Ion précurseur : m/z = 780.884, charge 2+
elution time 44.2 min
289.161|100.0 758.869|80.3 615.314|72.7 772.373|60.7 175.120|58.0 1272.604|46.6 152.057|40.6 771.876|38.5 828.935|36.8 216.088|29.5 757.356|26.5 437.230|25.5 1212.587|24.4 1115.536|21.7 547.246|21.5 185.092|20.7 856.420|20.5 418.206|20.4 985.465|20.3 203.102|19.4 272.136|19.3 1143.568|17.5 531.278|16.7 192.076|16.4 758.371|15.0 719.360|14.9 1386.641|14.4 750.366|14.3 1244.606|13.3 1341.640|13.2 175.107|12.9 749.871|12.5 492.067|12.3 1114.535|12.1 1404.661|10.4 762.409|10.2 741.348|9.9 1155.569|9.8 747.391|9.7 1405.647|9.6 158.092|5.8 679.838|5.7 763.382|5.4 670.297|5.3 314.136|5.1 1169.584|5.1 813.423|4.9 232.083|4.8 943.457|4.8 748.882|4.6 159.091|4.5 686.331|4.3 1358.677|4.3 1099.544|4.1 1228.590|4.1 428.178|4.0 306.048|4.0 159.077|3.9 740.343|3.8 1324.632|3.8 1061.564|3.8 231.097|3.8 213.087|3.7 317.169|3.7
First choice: TTEGGLEVAREENR - 99%
Monoisotopic mass: 1559.7540 Da
Bonds covered: 7 of 13
Protein match: Pyridoxine 5'-phosphate synthase (pdxJ, Q3V7J3)
Species: Ruegeria pomeroyi
Measured neutral mass: 1559.753 Da
Ions assigned: 158.092 is y1-NH3+, 175.107 is a2+, 175.120 is y1+, 185.092 is b2-H2O+, 203.102 is b2+, 213.087 is internal TE-H2O, 231.097 is internal TE, 272.136 is y2-NH3+, 289.161 is y2+, 314.136 is b3-H2O+, 418.206 is y3+, 428.178 is b5-H2O+, 437.230 is y7++, 547.246 is y4+, 615.314 is y11++, 670.297 is b7-H2O+, 679.838 is y12++, 686.331 is y5-NH3+, 757.356 is y6-NH3+, 771.876 is prec-H2O++, 772.373 is prec-NH3++, 856.420 is y7-NH3+, 985.465 is y8-NH3+, 1143.568 is b11+, 1155.569 is y10-NH3+, 1212.587 is y11-NH3+, 1244.606 is a12+, 1272.604 is b12+, 1341.640 is y12-NH3+, 1358.677 is y12+, 1386.641 is b13+

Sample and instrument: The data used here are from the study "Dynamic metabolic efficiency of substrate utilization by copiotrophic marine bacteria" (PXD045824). Organisms in this study: Alteromonas macleodii and Ruegeria pomeroyi DSS-3. Recorded for this sample: strain: DSS-3; material: cells; medium: glucose + acetate. Proteolytic enzyme: trypsin. Spectra from Orbitrap Fusion.